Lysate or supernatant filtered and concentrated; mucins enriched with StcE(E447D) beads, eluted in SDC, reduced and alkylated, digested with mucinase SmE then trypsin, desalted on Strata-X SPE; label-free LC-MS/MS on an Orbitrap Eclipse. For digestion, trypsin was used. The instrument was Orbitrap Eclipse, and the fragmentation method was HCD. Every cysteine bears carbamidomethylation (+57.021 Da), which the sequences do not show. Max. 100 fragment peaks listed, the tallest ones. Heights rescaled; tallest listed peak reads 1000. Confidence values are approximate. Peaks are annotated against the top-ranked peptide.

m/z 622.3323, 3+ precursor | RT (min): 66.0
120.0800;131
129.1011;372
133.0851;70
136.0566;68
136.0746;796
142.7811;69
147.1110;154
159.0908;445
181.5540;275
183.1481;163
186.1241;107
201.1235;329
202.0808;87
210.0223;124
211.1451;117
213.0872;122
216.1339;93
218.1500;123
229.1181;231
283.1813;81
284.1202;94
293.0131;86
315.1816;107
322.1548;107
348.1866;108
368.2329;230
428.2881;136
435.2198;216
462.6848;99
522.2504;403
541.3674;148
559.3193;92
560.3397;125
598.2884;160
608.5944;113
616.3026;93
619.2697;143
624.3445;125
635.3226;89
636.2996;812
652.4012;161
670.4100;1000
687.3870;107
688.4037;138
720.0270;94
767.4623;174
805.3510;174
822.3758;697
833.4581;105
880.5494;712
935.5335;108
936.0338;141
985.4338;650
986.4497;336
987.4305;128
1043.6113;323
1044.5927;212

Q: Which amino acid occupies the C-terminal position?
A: K (lysine).

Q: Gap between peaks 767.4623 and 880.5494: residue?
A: The gap amounts to 113.0871; the matching residue is leucine or isoleucine (L/I) at residue mass 113.0841.

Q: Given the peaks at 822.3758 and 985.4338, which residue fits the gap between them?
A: The spacing comes out at 163.0580. That corresponds to tyrosine (Y), residue mass 163.0633.

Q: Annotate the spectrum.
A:
147.1110  y1 +K
348.1866  y3 +NS
435.2198  y4 +S
522.2504  y5 +S
636.2996  y6 +N
822.3758  y7 +W
985.4338  y8 +Y
598.2884  y10^2 +PI
216.1339  b2 +KS
428.2881  b4 +IV
541.3674  b5 +L
670.4100  b6 +E
767.4623  b7 +P
880.5494  b8 +I
1043.6113  b9 +Y
129.1011  y1-H2O
619.2697  y6-NH3
805.3510  y7-NH3
652.4012  b6-H2O
183.1481  int. PI-CO
201.1235  int. SI
202.0808  int. NS
211.1451  int. PI
136.0746  immonium Y
159.0908  immonium W

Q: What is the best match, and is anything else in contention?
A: {"KSIVLEPIYWNSSNSK": "almost certain, 99%"}